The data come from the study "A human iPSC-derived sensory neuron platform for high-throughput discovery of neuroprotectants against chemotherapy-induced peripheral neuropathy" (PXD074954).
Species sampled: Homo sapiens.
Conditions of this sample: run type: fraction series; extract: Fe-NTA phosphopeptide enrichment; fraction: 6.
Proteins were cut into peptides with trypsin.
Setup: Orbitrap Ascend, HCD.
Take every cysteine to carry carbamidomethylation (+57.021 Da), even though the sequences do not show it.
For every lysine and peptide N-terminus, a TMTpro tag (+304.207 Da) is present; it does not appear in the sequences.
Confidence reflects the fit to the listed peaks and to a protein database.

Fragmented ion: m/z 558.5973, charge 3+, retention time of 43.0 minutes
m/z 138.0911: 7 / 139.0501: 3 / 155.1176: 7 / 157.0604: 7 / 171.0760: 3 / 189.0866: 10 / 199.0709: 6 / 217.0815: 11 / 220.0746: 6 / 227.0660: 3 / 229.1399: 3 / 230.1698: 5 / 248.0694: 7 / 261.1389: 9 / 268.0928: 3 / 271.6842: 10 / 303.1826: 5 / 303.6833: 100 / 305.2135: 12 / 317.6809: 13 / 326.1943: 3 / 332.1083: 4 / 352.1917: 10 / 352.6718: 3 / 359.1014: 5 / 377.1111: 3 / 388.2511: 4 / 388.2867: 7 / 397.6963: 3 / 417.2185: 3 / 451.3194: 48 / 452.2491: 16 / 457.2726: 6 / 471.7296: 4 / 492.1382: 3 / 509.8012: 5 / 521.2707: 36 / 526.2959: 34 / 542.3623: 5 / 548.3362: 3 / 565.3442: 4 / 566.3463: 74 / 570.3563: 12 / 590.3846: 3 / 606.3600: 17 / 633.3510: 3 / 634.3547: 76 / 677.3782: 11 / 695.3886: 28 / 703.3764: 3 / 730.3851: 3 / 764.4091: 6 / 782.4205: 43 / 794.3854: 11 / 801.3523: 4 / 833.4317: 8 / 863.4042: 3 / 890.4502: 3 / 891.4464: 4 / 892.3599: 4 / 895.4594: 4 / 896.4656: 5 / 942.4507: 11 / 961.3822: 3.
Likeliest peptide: M[Oxidation]S[Phospho]ICSEDK (confidence 0.99)
Elemental formula: C53[13C]14H115N12[15N]4O26PS2 | Calculated mass: 1672.7699 Da | Precursor error: +0.1 ppm | Matched intensity: 56% | Bonds covered: 6 of 7 | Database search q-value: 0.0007
Assignments:
m/z 138.0911: 7 = unassigned / 139.0501: 3 = unassigned / 155.1176: 7 = unassigned / 157.0604: 7 = unassigned / 171.0760: 3 = unassigned / 189.0866: 10 = internal SE-CO / 199.0709: 6 = internal SE-H2O / 217.0815: 11 = internal SE / 220.0746: 6 = internal CS-CO / 227.0660: 3 = unassigned / 229.1399: 3 = unassigned / 230.1698: 5 = unassigned / 248.0694: 7 = internal CS / 261.1389: 9 = unassigned / 268.0928: 3 = unassigned / 271.6842: 10 = unassigned / 303.1826: 5 = unassigned / 303.6833: 100 = unassigned / 305.2135: 12 = intact tag / 317.6809: 13 = unassigned / 326.1943: 3 = unassigned / 332.1083: 4 = internal SED / 352.1917: 10 = unassigned / 352.6718: 3 = unassigned / 359.1014: 5 = internal CSE-H2O / 377.1111: 3 = internal CSE / 388.2511: 4 = unassigned / 388.2867: 7 = unassigned / 397.6963: 3 = unassigned / 417.2185: 3 = unassigned / 451.3194: 48 = y1 / 452.2491: 16 = b1 / 457.2726: 6 = unassigned / 471.7296: 4 = y5²⁺ / 492.1382: 3 = internal CSED / 509.8012: 5 = unassigned / 521.2707: 36 = b2-H3PO4 / 526.2959: 34 = unassigned / 542.3623: 5 = unassigned / 548.3362: 3 = y2-H2O / 565.3442: 4 = unassigned / 566.3463: 74 = y2 / 570.3563: 12 = unassigned / 590.3846: 3 = unassigned / 606.3600: 17 = unassigned / 633.3510: 3 = unassigned / 634.3547: 76 = b3-H3PO4 / 677.3782: 11 = y3-H2O / 695.3886: 28 = y3 / 703.3764: 3 = unassigned / 730.3851: 3 = unassigned / 764.4091: 6 = y4-H2O / 782.4205: 43 = y4 / 794.3854: 11 = b4-H3PO4 / 801.3523: 4 = unassigned / 833.4317: 8 = unassigned / 863.4042: 3 = unassigned / 890.4502: 3 = unassigned / 891.4464: 4 = unassigned / 892.3599: 4 = b4 / 895.4594: 4 = unassigned / 896.4656: 5 = unassigned / 942.4507: 11 = y5 / 961.3822: 3 = b5-H2O.